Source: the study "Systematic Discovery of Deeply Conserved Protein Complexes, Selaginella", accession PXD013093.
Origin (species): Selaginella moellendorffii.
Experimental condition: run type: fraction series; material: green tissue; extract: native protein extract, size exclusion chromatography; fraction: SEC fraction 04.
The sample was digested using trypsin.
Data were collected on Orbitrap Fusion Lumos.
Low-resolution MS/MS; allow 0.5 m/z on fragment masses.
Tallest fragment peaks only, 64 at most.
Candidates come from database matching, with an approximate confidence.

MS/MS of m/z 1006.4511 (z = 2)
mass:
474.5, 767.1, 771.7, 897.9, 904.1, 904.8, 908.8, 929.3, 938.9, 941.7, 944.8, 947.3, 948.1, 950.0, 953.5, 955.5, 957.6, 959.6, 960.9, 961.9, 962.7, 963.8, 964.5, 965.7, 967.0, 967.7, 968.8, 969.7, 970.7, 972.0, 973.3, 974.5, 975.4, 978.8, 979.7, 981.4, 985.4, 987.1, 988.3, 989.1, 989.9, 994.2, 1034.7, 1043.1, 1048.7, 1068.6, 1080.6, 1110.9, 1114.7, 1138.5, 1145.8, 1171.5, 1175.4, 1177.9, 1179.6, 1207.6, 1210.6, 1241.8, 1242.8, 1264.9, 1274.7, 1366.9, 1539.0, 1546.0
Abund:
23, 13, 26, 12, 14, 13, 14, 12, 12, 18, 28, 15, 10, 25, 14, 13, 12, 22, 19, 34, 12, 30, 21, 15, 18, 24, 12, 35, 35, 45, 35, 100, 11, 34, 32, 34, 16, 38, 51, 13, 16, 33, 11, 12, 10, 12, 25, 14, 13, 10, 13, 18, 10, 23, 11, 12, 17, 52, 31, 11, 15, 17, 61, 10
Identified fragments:
474.5	y4
771.7	y7 +PAE
1145.8	y10 +NEM
1274.7	y11 +E
981.4	b9
1241.8	b11 +EM
1539.0	b14 +PAE
1242.8	b11 isotope
Interpretation: SIAEEAHENEMPAEPETK
ID confidence: strong
Intensity explained: 18%
Species: Selaginella moellendorffii
Neutral mass: 2010.888 Da